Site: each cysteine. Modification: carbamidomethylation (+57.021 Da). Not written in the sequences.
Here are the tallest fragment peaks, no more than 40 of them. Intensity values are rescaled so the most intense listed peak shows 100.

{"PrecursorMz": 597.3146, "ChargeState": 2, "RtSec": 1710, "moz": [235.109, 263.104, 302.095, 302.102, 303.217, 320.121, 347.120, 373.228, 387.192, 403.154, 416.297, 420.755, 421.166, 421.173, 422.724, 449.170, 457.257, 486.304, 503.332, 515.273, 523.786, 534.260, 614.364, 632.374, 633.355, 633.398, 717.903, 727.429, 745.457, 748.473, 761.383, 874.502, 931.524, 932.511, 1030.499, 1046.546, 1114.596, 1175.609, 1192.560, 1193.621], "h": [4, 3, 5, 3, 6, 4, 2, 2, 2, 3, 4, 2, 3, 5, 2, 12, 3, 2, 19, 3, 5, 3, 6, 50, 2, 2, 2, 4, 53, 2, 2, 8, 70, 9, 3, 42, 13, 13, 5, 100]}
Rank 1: FDGELESLKR
Conf.: 99%
Also possible: none in contention
PTMs: none
Calculated monoisotopic mass: 1192.6088 Da
Bonds covered: 8 of 9
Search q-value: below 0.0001
From protein: Translation initiation factor IF-2 (infB, A0A3M7TCL1)
Position in protein: 936-945
Organism: Chryseobacterium nematophagum
Neutral mass: 1192.615 Da
Fragment annotation:
* 235.109 = a2
* 263.104 = b2
* 302.102 = int DGE
* 303.217 = y2
* 320.121 = b3
* 373.228 = y6++
* 416.297 = y3
* 421.173 = a4
* 449.170 = b4
* 457.257 = y8-H2O++
* 486.304 = y4-NH3
* 503.332 = y4
* 515.273 = y9-NH3++
* 523.786 = y9++
* 614.364 = y5-H2O
* 632.374 = y5
* 745.457 = y6
* 874.502 = y7
* 931.524 = y8
* 1046.546 = y9
* 1193.621 = parent

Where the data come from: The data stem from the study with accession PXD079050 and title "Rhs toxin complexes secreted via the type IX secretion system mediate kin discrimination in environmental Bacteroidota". This sample is of Chryseobacterium nematophagum origin. Sample conditions: material: culture supernatant (secreted proteins); genotype: wild type; time: overnight culture; extract: TCA precipitation. The peptides come from proteins digested with trypsin. Mass spectrometer used: timsTOF HT.